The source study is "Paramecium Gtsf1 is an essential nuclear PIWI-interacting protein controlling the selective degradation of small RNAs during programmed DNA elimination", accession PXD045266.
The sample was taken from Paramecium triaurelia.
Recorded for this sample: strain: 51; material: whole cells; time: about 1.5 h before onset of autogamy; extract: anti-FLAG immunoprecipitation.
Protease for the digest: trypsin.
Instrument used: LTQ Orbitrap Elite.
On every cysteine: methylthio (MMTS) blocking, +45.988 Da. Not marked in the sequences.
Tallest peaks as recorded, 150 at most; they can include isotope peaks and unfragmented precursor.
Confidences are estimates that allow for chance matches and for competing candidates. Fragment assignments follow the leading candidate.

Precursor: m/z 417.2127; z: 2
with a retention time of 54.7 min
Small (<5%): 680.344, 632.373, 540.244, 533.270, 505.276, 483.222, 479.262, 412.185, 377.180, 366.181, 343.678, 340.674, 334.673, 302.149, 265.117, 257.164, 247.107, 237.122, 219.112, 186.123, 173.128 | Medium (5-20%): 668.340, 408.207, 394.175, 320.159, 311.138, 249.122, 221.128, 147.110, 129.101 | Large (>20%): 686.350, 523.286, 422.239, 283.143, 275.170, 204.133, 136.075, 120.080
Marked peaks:
m/z 204.133: y2
m/z 275.170: y3
m/z 422.239: y4
m/z 523.286: y5
m/z 686.350: y6
m/z 343.678: y6 2+
m/z 311.138: b2
m/z 412.185: b3
m/z 129.101: y1-H2O
m/z 186.123: y2-H2O
m/z 505.276: y5-H2O
m/z 668.340: y6-H2O
m/z 334.673: y6-H2O 2+
m/z 394.175: b3-H2O
m/z 283.143: a2
m/z 408.207: precursor-H2O 2+
m/z 219.112: int FA
m/z 221.128: int TF-CO
m/z 237.122: int YT-CO
m/z 247.107: int YT-H2O
m/z 249.122: int TF
m/z 265.117: int YT
m/z 302.149: int TFA-H2O
m/z 320.159: int TFA
m/z 377.180: int TFAG
m/z 483.222: int YTFA
m/z 120.080: Imm-F
m/z 136.075: Imm-Y
What it could be:
1. FYTFAGK	secure
Monoisotopic mass: 832.4119 Da
Mass error: -1.3 ppm
Intensity explained: 96%
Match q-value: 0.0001
Order not shown by the fragments: G6-K7